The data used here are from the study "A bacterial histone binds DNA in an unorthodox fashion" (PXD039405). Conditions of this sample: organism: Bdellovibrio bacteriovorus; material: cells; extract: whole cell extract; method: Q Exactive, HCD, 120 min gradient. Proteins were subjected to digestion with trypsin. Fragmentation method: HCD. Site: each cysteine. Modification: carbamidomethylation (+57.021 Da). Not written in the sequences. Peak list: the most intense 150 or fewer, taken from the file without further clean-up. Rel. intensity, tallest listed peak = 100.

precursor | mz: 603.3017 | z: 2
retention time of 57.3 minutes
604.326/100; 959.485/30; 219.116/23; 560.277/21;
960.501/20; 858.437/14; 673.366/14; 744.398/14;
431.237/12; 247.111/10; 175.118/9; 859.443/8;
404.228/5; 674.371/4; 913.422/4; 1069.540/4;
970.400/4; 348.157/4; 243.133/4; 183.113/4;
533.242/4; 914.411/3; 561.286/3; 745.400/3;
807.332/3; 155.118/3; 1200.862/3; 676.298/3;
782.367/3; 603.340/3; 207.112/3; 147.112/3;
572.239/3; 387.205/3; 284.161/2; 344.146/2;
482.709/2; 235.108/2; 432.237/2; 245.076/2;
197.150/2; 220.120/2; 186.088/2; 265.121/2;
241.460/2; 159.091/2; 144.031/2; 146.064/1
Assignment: M(ox)VTNAIEGAQR
Confidence: 99%
Precursor error: +1.5 ppm; Matched intensity: 50%; Backbone bonds with an ion: 7 of 10; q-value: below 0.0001
Matched peaks:
175.118,y1
431.237,y4
560.277,y5
673.366,y6
744.398,y7
858.437,y8
959.485,y9
247.111,b2
348.157,b3
533.242,b5
183.113,b2-CH4SO
284.161,b3-CH4SO
219.116,a2
186.088,internal-NA
243.133,internal-IE
220.120,a2 iso1
432.237,y4 iso1
561.286,y5 iso1
674.371,y6 iso1
745.400,y7 iso1
859.443,y8 iso1